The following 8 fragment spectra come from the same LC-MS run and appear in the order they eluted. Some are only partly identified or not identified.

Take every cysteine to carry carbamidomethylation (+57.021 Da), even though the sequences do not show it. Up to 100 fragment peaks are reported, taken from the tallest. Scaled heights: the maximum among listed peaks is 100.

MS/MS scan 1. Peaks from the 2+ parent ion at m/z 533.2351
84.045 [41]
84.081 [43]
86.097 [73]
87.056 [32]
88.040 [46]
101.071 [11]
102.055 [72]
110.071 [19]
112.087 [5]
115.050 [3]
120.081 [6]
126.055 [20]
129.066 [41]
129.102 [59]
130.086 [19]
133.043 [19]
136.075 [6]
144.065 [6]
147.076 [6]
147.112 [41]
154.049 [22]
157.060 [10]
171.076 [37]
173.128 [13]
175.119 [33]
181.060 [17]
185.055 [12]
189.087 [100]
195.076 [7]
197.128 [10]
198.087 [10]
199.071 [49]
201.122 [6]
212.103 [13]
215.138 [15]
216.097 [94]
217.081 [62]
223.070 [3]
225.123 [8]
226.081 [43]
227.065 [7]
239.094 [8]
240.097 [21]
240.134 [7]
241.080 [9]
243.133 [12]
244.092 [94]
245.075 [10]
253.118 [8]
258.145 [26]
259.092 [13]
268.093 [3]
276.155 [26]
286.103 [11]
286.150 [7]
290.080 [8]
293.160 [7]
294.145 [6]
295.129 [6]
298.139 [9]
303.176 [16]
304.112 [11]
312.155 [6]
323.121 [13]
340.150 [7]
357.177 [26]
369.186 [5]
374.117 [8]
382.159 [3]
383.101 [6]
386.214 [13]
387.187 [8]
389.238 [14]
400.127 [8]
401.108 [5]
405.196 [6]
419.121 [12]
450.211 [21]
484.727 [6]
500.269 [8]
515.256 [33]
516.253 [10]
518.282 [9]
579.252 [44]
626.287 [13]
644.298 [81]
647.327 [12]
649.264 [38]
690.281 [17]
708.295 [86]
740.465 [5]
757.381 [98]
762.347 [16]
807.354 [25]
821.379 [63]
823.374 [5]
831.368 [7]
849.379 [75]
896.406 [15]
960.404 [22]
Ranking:
  SESLDEEEK, probability 99%
Modifications: none
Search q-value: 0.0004
Interpreted peaks: y1 = 147.112, y2 = 276.155, y3 = 405.196, y5 = 649.264, y6 = 762.347, y7 = 849.379, b2 = 217.081, b3 = 304.112, y1-H2O = 129.102, y1-NH3 = 130.086, y2-H2O = 258.145, y3-H2O = 387.187, y7-H2O = 831.368, y8-H2O = 960.404, b2-H2O = 199.071, b3-H2O = 286.103, a2 = 189.087, DEE internal = 374.117, immonium E-H2O = 84.045, immonium K-NH3 = 84.081, immonium L/I = 86.097, immonium D = 88.040, immonium E = 102.055

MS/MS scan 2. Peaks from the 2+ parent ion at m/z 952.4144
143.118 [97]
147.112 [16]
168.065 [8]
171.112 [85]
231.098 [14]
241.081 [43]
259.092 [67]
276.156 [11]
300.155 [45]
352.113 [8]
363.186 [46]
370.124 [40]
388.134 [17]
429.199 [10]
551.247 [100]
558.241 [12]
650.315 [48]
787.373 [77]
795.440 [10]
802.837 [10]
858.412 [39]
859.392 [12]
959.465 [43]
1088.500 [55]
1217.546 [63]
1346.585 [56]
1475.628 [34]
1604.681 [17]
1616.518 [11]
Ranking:
  AVEEEEEETAHVGMSEK, probability 99%
Modifications: none
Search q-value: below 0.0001
Interpreted peaks: y1 = 147.112, y2 = 276.156, y3 = 363.186, y5 = 551.247, y6 = 650.315, y7 = 787.373, y8 = 858.412, y9 = 959.465, y10 = 1088.500, y11 = 1217.546, y12 = 1346.585, y13 = 1475.628, y14 = 1604.681, y14^2 = 802.837, b2 = 171.112, b3 = 300.155, b4 = 429.199, b5 = 558.241, a2 = 143.118, ET internal = 231.098, EE-H2O internal = 241.081, EE internal = 259.092, EEE-H2O internal = 370.124, EEE internal = 388.134

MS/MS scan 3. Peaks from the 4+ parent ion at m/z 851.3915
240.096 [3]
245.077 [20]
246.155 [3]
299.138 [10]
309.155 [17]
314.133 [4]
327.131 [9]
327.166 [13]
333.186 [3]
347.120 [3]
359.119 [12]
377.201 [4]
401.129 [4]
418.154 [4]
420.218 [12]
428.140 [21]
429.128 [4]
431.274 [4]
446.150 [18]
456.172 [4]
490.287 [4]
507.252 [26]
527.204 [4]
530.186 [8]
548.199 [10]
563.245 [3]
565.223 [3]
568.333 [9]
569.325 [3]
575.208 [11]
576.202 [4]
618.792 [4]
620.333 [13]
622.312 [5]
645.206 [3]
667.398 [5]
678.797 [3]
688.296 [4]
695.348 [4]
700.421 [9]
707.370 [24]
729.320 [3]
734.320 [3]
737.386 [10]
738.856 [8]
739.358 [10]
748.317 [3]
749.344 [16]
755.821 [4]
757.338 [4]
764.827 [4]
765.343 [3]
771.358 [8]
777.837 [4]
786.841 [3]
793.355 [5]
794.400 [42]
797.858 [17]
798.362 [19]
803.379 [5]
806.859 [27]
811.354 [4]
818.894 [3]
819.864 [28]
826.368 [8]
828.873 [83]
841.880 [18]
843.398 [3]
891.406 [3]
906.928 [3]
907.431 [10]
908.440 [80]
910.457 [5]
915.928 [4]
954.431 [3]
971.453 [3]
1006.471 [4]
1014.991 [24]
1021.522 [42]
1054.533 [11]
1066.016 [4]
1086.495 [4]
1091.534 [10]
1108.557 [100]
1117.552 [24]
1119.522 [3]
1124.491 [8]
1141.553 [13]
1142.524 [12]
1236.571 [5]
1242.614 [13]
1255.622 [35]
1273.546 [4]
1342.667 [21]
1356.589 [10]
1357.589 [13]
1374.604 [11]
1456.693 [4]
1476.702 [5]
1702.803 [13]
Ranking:
  TNSDSALHQSTMTPTQPESFTSGSQDVHQKR, probability 90%
Modifications: none
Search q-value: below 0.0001
Interpreted peaks: y3 = 431.274, y4 = 568.333, y5 = 667.398, y9 = 1054.533, y10 = 1141.553, y11 = 1242.614, y12^2 = 695.348, y13 = 1476.702, y13^2 = 738.856, y14^2 = 803.379, y15 = 1702.803, y16^2 = 915.928, y18^2 = 1014.991, b4 = 418.154, b8 = 826.368, b9 = 954.431, b11 = 1142.524, b12 = 1273.546, b13 = 1374.604, b15^2 = 786.841, y15-NH3^2 = 843.398, y16-H2O^2 = 906.928, y16-NH3^2 = 907.431, y18-NH3^2 = 1006.471, b4-NH3 = 401.129, b11-H2O = 1124.491, b11-NH3^2 = 563.245, b13-H2O = 1356.589, b13-NH3 = 1357.589, b13-H2O^2 = 678.797, b15-H2O^2 = 777.837, b16-H2O^2 = 841.880, PTQ-H2O internal = 309.155, PES internal = 314.133, PTQ internal = 327.166, y13^2 13C = 739.358

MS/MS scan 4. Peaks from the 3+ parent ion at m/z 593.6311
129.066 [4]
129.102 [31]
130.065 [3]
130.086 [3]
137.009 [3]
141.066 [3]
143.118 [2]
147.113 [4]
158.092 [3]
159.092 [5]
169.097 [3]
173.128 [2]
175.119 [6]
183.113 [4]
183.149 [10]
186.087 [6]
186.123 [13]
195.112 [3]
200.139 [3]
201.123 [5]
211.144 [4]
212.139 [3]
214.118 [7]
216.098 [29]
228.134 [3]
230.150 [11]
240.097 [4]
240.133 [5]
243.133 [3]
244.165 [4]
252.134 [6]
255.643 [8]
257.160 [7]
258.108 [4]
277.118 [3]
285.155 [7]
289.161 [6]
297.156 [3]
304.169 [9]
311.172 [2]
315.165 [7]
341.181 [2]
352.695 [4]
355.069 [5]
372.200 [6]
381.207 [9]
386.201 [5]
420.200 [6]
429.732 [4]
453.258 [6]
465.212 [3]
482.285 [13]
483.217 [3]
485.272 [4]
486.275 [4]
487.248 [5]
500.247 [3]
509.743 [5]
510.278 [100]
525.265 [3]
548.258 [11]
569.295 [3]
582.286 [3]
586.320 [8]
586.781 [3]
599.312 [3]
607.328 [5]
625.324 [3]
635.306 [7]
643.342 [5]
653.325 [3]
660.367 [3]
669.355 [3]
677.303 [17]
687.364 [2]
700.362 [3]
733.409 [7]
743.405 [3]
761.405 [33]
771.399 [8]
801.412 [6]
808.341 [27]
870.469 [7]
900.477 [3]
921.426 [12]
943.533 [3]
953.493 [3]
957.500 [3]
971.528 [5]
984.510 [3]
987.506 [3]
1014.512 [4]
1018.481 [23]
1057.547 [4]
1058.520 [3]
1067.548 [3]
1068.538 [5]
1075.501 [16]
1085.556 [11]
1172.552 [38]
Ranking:
  AVSSCQEKKGPQGFQK, probability 70%
Interpreted peaks: y1 = 147.113, y4^2 = 240.133, y5 = 607.328, y5^2 = 304.169, y6^2 = 352.695, y7 = 761.405, y7^2 = 381.207, b9 = 1018.481, b10 = 1075.501, b11 = 1172.552, b11^2 = 586.781, y1-H2O = 129.102, y1-NH3 = 130.086, y2-H2O = 257.160, a2 = 143.118, a3 = 230.150, QEK internal = 386.201

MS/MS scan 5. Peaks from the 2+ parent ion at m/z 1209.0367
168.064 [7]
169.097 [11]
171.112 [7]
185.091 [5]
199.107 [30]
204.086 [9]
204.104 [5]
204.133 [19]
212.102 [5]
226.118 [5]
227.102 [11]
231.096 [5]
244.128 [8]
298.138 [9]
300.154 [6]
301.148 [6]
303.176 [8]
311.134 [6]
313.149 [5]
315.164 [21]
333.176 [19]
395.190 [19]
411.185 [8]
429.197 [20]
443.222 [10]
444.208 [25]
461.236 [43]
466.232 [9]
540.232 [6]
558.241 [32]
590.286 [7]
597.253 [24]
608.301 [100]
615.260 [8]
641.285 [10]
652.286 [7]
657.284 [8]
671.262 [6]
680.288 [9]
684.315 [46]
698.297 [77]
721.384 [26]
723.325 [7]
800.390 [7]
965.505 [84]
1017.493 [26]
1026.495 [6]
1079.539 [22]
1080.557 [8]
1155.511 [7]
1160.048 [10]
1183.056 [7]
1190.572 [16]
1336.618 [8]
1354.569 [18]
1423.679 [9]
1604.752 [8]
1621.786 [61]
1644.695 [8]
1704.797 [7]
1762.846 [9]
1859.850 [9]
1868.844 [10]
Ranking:
  TPTEEGT[+79.9663]PTSEQNPFLFQEGK, probability 99%
Modifications: phosphorylation on T7
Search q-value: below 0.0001
Interpreted peaks: y2 = 204.133, y3 = 333.176, y4 = 461.236, y5 = 608.301, y6 = 721.384, y8 = 965.505, y9 = 1079.539, y12 = 1423.679, y14 = 1621.786, b2 = 199.107, b3 = 300.154, b4 = 429.197, b5 = 558.241, b6 = 615.260, y3-H2O = 315.164, y4-H2O = 443.222, y4-NH3 = 444.208, y5-H2O = 590.286, y10-NH3 = 1190.572, y14-NH3 = 1604.752, b4-H2O = 411.185, b5-H2O = 540.232, b6-H2O = 597.253, b7-H3PO4 = 698.297, b13-H3PO4 = 1354.569, a2 = 171.112, precursor-H3PO4^2 = 1160.048, NP internal = 212.102, TE internal = 231.096, PTSEQN internal = 657.284

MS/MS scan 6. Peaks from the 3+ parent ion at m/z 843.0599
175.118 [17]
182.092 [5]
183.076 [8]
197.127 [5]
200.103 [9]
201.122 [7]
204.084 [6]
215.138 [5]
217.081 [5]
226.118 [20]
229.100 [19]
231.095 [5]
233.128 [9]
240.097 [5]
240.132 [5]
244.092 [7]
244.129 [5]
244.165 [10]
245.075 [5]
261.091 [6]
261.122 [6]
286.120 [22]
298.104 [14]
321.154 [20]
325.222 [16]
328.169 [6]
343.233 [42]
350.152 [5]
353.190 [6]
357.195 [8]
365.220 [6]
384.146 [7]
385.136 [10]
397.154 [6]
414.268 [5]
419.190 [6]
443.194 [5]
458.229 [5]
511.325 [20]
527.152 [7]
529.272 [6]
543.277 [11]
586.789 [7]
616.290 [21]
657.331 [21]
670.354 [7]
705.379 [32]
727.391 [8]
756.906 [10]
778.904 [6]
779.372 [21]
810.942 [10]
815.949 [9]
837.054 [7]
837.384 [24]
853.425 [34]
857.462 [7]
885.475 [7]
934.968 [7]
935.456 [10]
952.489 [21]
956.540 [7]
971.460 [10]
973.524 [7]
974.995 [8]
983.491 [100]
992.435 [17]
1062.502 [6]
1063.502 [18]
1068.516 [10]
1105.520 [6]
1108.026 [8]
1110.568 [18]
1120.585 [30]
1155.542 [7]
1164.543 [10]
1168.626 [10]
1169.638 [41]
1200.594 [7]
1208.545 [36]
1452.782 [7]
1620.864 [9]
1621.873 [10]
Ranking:
  QADSCPYGTVYLSPPADTSWRR, probability 90%
Modifications: only the fixed ones
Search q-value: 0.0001
Interpreted peaks: y1 = 175.118, y5 = 705.379, y5^2 = 353.190, y9^2 = 543.277, y10^2 = 586.789, y15^2 = 853.425, y16^2 = 934.968, y17^2 = 983.491, y18^2 = 1063.502, y20^2 = 1164.543, b2 = 200.103, y8-NH3 = 971.460, y9-NH3 = 1068.516, y10-NH3 = 1155.542, y17-NH3^2 = 974.995, b2-H2O = 182.092, b2-NH3 = 183.076, b3-NH3 = 298.104, b4-H2O = 384.146, b4-NH3 = 385.136, precursor-H2O^3 = 837.054, precursor-NH3^3 = 837.384, PYGT internal = 419.190

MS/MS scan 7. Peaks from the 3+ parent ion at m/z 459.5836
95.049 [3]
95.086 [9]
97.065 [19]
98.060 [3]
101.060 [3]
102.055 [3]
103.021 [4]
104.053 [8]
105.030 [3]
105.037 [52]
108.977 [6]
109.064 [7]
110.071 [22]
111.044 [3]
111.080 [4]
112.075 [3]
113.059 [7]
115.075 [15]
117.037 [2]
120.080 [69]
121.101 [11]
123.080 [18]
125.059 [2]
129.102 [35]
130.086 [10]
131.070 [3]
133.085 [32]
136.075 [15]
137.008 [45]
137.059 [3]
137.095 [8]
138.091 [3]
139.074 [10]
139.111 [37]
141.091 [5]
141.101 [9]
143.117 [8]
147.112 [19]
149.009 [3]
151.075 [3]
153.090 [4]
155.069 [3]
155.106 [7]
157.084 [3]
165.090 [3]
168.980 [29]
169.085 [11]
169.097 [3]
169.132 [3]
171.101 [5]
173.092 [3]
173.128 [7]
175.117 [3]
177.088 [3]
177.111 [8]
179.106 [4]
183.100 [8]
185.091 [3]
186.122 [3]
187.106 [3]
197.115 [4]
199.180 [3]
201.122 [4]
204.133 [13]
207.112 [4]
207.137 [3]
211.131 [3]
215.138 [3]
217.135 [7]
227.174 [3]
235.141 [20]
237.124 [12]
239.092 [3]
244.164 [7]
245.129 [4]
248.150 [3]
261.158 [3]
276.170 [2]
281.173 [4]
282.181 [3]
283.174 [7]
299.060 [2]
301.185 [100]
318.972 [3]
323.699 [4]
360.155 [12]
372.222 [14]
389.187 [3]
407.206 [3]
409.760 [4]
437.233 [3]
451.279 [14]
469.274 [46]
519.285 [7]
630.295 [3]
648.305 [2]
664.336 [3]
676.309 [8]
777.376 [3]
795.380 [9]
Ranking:
  FKMPSFGLPAPGK, probability 99%
Modifications: none
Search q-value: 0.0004
From protein: AHNAK nucleoprotein 2 (AHNAK2, A0A5F7ZVU6)
Organism: Macaca mulatta
Interpreted peaks: y1 = 147.112, y2 = 204.133, y3 = 301.185, y4 = 372.222, y5 = 469.274, y5^2 = 235.141, b2 = 276.170, b3 = 407.206, b7 = 795.380, y1-H2O = 129.102, y1-NH3 = 130.086, y2-H2O = 186.122, y2-NH3 = 187.106, y3-H2O = 283.174, b7-H2O = 777.376, b7-H2O^2 = 389.187, LPA internal = 282.181, immonium M = 104.053, immonium F = 120.080

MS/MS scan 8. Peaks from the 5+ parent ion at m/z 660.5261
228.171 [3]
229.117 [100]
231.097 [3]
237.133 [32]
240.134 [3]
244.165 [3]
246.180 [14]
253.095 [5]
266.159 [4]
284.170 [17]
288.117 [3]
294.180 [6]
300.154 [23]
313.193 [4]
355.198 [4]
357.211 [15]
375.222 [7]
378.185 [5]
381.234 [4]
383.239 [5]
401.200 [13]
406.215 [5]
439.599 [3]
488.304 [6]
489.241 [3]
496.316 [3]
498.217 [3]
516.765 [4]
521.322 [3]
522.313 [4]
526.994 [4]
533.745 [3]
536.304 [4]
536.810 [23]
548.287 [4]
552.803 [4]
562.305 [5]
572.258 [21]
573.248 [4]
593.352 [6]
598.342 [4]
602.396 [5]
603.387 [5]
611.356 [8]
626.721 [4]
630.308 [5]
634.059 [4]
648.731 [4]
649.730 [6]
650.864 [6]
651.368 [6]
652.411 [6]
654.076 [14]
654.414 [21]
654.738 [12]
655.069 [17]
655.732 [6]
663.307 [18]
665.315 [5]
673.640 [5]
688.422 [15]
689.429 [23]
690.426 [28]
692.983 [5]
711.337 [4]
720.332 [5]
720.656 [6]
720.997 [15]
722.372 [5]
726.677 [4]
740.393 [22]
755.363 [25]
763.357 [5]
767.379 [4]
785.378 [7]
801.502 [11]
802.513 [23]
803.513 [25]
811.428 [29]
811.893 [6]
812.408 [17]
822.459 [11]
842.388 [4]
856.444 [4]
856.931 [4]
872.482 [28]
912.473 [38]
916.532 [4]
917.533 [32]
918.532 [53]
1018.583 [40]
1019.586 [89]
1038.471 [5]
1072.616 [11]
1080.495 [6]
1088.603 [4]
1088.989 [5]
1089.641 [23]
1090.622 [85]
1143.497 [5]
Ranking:
  SGLDHKFQDDPDGLHQLDGTPLTAEDIVHK, probability 90%
Modifications: none
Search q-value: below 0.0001
Interpreted peaks: y2 = 284.170, y3 = 383.239, y4 = 496.316, y5 = 611.356, y6 = 740.393, y7 = 811.428, y7^2 = 406.215, y8 = 912.473, b7 = 785.378, b10 = 1143.497, b10^2 = 572.258, b14^2 = 763.357, b18^3 = 673.640, b19^2 = 1038.471, b20^2 = 1088.989, y2-H2O = 266.159, y6-H2O = 722.372, y10-H2O^2 = 552.803, b3-H2O = 240.134, b7-H2O = 767.379, b20-NH3^2 = 1080.495

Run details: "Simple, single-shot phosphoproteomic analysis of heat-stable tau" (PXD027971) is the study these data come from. Organisms in this study: Macaca mulatta and Rattus norvegicus. Proteins were subjected to digestion with trypsin. Data were collected on Q Exactive.